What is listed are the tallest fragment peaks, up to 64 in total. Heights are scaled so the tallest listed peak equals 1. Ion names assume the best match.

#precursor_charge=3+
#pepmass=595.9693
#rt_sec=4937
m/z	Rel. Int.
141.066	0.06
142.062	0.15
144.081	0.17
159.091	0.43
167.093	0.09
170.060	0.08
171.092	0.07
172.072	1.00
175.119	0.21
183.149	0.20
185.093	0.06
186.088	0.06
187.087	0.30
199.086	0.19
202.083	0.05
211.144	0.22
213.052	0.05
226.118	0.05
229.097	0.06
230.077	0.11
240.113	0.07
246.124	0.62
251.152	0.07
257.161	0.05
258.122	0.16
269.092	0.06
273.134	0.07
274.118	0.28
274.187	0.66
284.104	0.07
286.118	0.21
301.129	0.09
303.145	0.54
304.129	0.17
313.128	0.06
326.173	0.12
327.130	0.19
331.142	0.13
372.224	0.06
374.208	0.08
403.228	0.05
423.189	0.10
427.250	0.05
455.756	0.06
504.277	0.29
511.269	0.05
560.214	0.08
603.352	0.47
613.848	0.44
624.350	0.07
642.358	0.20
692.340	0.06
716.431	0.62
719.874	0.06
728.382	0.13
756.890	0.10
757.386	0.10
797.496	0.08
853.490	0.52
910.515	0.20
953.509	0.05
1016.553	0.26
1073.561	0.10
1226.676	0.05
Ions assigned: 159.091 (imm. W), 175.119 (y1), 183.149 (internal PL-CO), 202.083 (internal ND-CO), 211.144 (internal PL), 230.077 (internal ND), 251.152 (internal HL), 257.161 (y2-NH3), 273.134 (internal WN-CO), 274.187 (y2), 301.129 (internal WN), 303.145 (a2), 313.128 (b2-H2O), 326.173 (internal DPL), 327.130 (internal NDP), 331.142 (b2), 374.208 (internal PLY), 403.228 (y3), 427.250 (y7++), 504.277 (y4), 511.269 (internal PLYH), 560.214 (b4), 603.352 (y5), 613.848 (y10++), 624.350 (internal PLYHL), 692.340 (b11++), 716.431 (y6), 719.874 (y12-NH3++), 728.382 (y12++), 853.490 (y7), 1016.553 (y8), 1226.676 (y10)
Top hit: (cam)-SWNDPLYHLVTEVR (75%)
Neutral mass: 1784.886 Da

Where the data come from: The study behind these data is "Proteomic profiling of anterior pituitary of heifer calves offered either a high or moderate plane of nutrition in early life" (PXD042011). The origin of the sample is Bos taurus. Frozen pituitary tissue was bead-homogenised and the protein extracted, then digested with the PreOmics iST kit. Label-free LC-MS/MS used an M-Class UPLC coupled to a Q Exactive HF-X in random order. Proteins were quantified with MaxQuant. Proteins were proteolysed with trypsin. Fragmentation method: HCD.